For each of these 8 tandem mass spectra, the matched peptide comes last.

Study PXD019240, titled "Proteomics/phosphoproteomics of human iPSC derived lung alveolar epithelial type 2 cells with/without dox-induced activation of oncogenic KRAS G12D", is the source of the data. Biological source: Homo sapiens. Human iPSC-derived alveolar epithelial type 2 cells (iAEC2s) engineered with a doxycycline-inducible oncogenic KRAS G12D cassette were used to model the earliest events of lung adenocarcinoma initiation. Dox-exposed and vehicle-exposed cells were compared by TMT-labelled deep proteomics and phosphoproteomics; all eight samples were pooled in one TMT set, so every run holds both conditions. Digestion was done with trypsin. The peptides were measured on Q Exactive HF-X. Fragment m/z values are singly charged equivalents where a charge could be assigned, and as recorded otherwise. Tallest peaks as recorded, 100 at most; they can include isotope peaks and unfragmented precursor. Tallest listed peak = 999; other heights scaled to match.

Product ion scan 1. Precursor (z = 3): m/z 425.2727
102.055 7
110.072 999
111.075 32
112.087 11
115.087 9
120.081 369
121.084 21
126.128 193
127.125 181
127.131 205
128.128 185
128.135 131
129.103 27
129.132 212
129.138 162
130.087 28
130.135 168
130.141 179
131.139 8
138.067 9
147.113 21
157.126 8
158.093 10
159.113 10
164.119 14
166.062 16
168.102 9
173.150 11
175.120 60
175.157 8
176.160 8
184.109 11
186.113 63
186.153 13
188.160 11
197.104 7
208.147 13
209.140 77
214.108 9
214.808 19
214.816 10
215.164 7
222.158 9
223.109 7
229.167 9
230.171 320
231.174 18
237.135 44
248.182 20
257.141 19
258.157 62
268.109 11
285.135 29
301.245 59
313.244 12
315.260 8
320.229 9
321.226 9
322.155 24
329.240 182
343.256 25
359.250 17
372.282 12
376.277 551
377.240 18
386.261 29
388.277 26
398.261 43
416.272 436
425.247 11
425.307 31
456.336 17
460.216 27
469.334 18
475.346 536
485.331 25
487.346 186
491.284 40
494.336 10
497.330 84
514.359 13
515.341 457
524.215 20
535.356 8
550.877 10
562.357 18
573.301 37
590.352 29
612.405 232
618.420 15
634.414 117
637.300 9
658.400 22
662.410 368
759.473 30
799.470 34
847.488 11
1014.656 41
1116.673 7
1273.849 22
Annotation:
  110.072 imm H
  111.075 imm H M+1
  120.081 imm F
  121.084 imm F M+1
  126.128 reporter
  127.125 reporter
  127.131 reporter
  128.128 reporter
  128.135 reporter
  129.132 reporter
  129.138 reporter
  130.135 reporter
  130.141 reporter
  131.139 reporter
  209.140 internal HV-CO
  230.171 cleaved tag
  231.174 cleaved tag M+1
  237.135 internal HV
  257.141 internal FH-CO
  285.135 internal FH
  301.245 a1
  329.240 b1
  359.250 y1-NH3
  376.277 y1
  388.277 a2
  398.261 b2-H2O
  416.272 b2
  475.346 y2
  487.346 a3
  497.330 b3-H2O
  515.341 b3
  612.405 y3
  634.414 a4
  662.410 b4
  759.473 y4
  799.470 b5
Candidate sequences:
* [TMT6plex]-VSVFHVK[TMT6plex] (99%)

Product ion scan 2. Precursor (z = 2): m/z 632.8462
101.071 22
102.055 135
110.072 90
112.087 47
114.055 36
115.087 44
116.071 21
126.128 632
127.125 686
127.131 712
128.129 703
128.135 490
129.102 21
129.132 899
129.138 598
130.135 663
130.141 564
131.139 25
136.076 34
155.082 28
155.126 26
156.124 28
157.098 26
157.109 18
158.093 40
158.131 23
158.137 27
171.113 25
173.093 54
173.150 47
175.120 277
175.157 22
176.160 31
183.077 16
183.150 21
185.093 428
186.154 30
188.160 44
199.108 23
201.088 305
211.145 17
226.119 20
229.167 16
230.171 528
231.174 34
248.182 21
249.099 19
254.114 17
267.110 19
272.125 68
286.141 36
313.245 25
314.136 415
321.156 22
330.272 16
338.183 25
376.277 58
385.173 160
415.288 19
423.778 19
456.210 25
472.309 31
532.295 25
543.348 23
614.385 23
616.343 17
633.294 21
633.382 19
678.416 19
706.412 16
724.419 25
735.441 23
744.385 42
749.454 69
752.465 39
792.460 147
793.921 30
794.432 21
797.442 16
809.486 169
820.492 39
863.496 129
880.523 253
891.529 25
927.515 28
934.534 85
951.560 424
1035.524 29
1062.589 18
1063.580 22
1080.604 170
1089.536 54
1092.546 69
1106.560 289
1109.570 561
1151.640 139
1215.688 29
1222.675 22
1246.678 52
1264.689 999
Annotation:
  102.055 imm E
  112.087 imm R-NH3
  114.055 b1
  126.128 reporter
  127.125 reporter
  127.131 reporter
  128.129 reporter
  128.135 reporter
  129.132 reporter
  129.138 reporter
  130.135 reporter
  130.141 reporter
  131.139 reporter
  136.076 imm Y
  157.098 a2
  157.109 y1-H2O
  158.093 y1-NH3
  173.093 internal AE-CO
  175.120 y1
  183.077 internal AE-H2O
  185.093 b2
  201.088 internal AE
  230.171 cleaved tag
  231.174 cleaved tag M+1
  254.114 internal AEA-H2O
  272.125 internal AEA
  286.141 a3
  314.136 b3
  321.156 y2-NH3
  338.183 y2
  385.173 b4
  415.288 internal GK[TMT6plex]
  456.210 b5
  472.309 internal GGK[TMT6plex]
  532.295 y8-NH3++
  543.348 internal AGGK[TMT6plex]
  678.416 y3-NH3
  735.441 y4-NH3
  752.465 y4
  792.460 y5-NH3
  809.486 y5
  863.496 y6-NH3
  880.523 y6
  927.515 b8
  934.534 y7-NH3
  951.560 y7
  1062.589 y8-H2O
  1063.580 y8-NH3
  1080.604 y8
  1151.640 y9
  1264.689 parent
Candidate sequences:
* [Acetyl]-AAEAAGGK[TMT6plex]YR (99%)

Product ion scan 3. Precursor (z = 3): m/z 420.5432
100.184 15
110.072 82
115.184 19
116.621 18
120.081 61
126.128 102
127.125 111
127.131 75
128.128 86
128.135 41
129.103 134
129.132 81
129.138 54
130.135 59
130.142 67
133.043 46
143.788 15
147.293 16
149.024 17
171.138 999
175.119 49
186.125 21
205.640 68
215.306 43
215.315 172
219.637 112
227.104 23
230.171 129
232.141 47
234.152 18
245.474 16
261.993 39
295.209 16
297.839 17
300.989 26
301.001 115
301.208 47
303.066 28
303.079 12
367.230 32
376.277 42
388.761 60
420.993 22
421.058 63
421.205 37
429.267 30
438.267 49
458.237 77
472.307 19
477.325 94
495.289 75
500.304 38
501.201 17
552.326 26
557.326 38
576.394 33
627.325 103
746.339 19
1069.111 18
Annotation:
  110.072 imm H
  120.081 imm F
  126.128 reporter
  127.125 reporter
  127.131 reporter
  128.128 reporter
  128.135 reporter
  129.132 reporter
  129.138 reporter
  130.135 reporter
  130.142 reporter
  133.043 imm C(cam)
  175.119 y1
  219.637 b2++
  230.171 cleaved tag
  232.141 y2
  301.208 b1
  438.267 b2
  458.237 y4
  495.289 b3
Candidate sequences:
* [TMT6plex]-AHGC[Carbamidomethyl]FPEGR (99%)

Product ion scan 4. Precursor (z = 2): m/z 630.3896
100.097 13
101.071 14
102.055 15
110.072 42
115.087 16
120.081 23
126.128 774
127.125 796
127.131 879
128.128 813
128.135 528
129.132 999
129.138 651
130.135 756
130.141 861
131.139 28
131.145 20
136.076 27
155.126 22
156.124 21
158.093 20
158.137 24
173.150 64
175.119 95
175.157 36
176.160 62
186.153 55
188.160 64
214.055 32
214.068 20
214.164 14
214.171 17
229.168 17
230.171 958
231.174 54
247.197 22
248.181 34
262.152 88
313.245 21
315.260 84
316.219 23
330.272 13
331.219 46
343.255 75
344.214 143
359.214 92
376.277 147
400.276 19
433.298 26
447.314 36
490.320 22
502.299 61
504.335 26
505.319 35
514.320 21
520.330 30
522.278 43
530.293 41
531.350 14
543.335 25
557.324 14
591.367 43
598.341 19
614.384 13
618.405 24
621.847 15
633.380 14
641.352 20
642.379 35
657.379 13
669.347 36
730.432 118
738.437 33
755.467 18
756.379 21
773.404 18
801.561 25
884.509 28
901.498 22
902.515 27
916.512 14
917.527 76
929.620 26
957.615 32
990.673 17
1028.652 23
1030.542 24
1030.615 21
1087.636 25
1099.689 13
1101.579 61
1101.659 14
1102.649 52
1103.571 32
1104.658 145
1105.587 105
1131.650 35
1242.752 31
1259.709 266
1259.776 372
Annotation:
  101.071 imm Q
  102.055 imm E
  126.128 reporter
  127.125 reporter
  127.131 reporter
  128.128 reporter
  128.135 reporter
  129.132 reporter
  129.138 reporter
  130.135 reporter
  130.141 reporter
  131.139 reporter
  131.145 reporter
  230.171 cleaved tag
  231.174 cleaved tag M+1
  315.260 a1
  343.255 b1
  376.277 y1
  400.276 b2
  505.319 y2
  514.320 b3
  614.384 a4
  618.405 y3
  642.379 b4
  738.437 b5-NH3
  755.467 b5
  884.509 b6
  917.527 y6
  1259.776 parent
Candidate sequences:
* [TMT6plex]-IGNQLEK[TMT6plex] (90%)

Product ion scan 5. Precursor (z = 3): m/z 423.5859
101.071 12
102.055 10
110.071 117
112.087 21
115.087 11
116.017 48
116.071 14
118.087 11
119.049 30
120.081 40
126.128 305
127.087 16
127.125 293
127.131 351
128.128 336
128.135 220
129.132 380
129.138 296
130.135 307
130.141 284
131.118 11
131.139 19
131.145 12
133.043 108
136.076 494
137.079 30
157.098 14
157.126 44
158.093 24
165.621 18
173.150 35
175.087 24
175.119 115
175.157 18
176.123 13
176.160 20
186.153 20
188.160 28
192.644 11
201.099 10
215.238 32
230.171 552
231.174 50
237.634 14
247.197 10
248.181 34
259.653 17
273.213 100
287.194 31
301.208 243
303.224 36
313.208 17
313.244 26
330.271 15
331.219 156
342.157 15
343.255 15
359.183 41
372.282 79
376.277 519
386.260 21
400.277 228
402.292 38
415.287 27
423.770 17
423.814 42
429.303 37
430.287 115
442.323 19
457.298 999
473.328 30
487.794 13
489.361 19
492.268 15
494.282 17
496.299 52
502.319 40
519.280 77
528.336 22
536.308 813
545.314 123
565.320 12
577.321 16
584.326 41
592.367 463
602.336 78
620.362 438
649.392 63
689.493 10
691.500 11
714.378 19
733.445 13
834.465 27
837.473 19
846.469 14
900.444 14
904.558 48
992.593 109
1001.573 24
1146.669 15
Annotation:
  126.128 reporter
  127.125 reporter
  127.131 reporter
  128.128 reporter
  128.135 reporter
  129.132 reporter
  129.138 reporter
  130.135 reporter
  130.141 reporter
  131.139 reporter
  131.145 reporter
  133.043 imm C(cam)
  136.076 imm Y
  137.079 imm Y M+1
  157.098 internal VG
  230.171 cleaved tag
  231.174 cleaved tag M+1
  273.213 a1
  301.208 b1
  372.282 a2
  376.277 y1
  400.277 b2
  429.303 a3
  457.298 b3
  519.280 y2-NH3
  536.308 y2
  592.367 a4
  620.362 b4
  649.392 y3
  733.445 b5
Candidate sequences:
* [TMT6plex]-AVGYIC[Carbamidomethyl]K[TMT6plex] (99%)

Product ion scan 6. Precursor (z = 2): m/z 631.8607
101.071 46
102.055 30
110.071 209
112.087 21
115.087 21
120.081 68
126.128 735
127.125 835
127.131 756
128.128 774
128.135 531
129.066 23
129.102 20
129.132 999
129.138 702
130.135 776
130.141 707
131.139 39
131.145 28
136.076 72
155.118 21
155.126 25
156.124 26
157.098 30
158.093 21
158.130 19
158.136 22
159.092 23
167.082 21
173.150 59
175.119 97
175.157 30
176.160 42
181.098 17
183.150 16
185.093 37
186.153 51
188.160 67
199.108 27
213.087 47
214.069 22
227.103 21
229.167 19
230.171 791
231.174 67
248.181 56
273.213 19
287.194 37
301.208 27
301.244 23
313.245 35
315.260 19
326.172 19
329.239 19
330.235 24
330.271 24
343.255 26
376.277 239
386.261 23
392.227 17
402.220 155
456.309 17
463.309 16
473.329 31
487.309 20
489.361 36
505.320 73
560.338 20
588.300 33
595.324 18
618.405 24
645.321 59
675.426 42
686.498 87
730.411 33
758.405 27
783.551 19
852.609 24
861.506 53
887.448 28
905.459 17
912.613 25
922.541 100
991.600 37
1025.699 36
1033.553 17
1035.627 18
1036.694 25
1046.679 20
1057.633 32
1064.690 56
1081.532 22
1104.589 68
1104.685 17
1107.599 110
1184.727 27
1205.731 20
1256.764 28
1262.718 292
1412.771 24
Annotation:
  102.055 imm E
  126.128 reporter
  127.125 reporter
  127.131 reporter
  128.128 reporter
  128.135 reporter
  129.132 reporter
  129.138 reporter
  130.135 reporter
  130.141 reporter
  131.139 reporter
  131.145 reporter
  159.092 imm W
  230.171 cleaved tag
  231.174 cleaved tag M+1
  287.194 b1
  376.277 y1
  402.220 b2
  487.309 y2-H2O
  505.320 y2
  588.300 b3
  618.405 y3
  645.321 b4
  675.426 y4
  730.411 a5
  758.405 b5
  861.506 y5
  887.448 b6
  1262.718 parent
Candidate sequences:
* [TMT6plex]-GDWGIEK[TMT6plex] (99%)

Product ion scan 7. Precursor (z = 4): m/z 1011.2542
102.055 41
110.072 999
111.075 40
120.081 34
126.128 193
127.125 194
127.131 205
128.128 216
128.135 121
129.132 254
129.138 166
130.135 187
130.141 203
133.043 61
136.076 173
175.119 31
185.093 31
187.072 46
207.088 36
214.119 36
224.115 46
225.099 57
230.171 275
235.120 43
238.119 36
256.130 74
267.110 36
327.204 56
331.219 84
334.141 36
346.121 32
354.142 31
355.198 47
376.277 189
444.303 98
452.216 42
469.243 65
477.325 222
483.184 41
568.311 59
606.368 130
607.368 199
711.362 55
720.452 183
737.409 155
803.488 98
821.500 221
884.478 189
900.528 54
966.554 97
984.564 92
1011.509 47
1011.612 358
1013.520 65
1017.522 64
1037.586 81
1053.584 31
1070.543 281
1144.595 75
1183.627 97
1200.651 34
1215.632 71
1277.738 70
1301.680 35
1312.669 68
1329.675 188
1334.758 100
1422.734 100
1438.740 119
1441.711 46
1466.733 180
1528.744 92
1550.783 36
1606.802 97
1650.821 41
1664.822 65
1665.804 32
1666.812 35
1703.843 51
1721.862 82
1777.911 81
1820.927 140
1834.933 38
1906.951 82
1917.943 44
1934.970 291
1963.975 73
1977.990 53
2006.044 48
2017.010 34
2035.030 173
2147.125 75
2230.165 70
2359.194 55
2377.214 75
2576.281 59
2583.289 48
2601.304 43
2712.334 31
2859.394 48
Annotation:
  102.055 imm E
  110.072 imm H
  111.075 imm H M+1
  120.081 imm F
  126.128 reporter
  127.125 reporter
  127.131 reporter
  128.128 reporter
  128.135 reporter
  129.132 reporter
  129.138 reporter
  130.135 reporter
  130.141 reporter
  133.043 imm C(cam)
  136.076 imm Y
  185.093 internal PS
  187.072 internal GE
  207.088 internal HS-H2O
  214.119 internal VN
  225.099 internal HS
  230.171 cleaved tag
  235.120 internal HP
  238.119 internal PSA-H2O
  256.130 internal PSA
  267.110 internal EH
  327.204 internal NVL
  331.219 b1
  334.141 internal GEF
  346.121 internal C[Carbamidomethyl]AN
  354.142 internal EHS
  355.198 internal PSAV
  376.277 y1
  444.303 b2
  469.243 internal PSAVN
  477.325 y2
  483.184 internal EHSE
  568.311 internal PSAVNV
  606.368 y3
  607.368 b3
  720.452 b4
  737.409 y4
  803.488 b5-H2O
  821.500 b5
  884.478 y5
  966.554 b6-H2O
  984.564 b6
  1013.520 y6
  1017.522 b16++
  1070.543 y7
  1144.595 b7
  1183.627 y8
  1215.632 b8
  1301.680 a9
  1312.669 y9
  1329.675 b9
  1438.740 a10
  1441.711 y10
  1466.733 b10
  1528.744 y11
  1650.821 b12
  1665.804 y12
  1666.812 y12 M+1
  1703.843 b13-H2O
  1721.862 b13
  1820.927 b14
  1917.943 b15-NH3
  1934.970 b15
  2017.010 b16-NH3
  2147.125 b17
  2230.165 b18-H2O
  2359.194 b19-H2O
  2377.214 b19
  2576.281 y21
  2583.289 b21-H2O
  2601.304 b21
  2712.334 b22-H2O
  2859.394 b23
Candidate sequences:
* [TMT6plex]-TLYLTYC[Carbamidomethyl]ANHPSAVNVLTEHSEELGEFMETK[TMT6plex] (99%)

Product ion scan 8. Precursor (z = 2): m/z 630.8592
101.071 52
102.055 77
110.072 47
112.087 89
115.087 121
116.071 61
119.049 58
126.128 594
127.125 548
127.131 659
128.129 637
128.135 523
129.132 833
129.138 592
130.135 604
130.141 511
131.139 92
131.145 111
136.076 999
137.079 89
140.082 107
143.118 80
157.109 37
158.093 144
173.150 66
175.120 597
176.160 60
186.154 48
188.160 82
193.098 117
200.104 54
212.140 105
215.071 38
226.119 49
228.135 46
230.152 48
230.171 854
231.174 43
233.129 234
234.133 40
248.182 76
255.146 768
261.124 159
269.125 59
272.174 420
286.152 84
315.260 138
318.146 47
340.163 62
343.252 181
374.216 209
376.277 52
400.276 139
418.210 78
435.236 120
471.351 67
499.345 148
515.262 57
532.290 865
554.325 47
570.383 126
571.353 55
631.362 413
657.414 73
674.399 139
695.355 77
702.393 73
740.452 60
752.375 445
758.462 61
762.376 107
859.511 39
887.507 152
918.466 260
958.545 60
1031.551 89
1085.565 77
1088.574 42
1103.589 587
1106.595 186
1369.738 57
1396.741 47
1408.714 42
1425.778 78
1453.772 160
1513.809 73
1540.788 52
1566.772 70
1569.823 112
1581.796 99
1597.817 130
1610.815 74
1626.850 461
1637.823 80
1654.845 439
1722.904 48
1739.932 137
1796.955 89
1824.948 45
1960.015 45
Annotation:
  101.071 imm Q
  102.055 imm E
  112.087 imm R-NH3
  126.128 reporter
  127.125 reporter
  127.131 reporter
  128.129 reporter
  128.135 reporter
  129.132 reporter
  129.138 reporter
  130.135 reporter
  130.141 reporter
  131.139 reporter
  131.145 reporter
  157.109 y1-H2O
  158.093 y1-NH3
  175.120 y1
  230.171 cleaved tag
  231.174 cleaved tag M+1
  286.152 y2-NH3
  315.260 a1
  343.252 b1
  374.216 y3
  400.276 b2
  471.351 a3
  499.345 b3
  570.383 b4
  657.414 b5
  740.452 b6-H2O
  758.462 b6
  762.376 y7
  859.511 a7
  887.507 b7
  918.466 y9
  958.545 b8
Candidate sequences:
* [TMT6plex]-LGVASTEAQR (99%)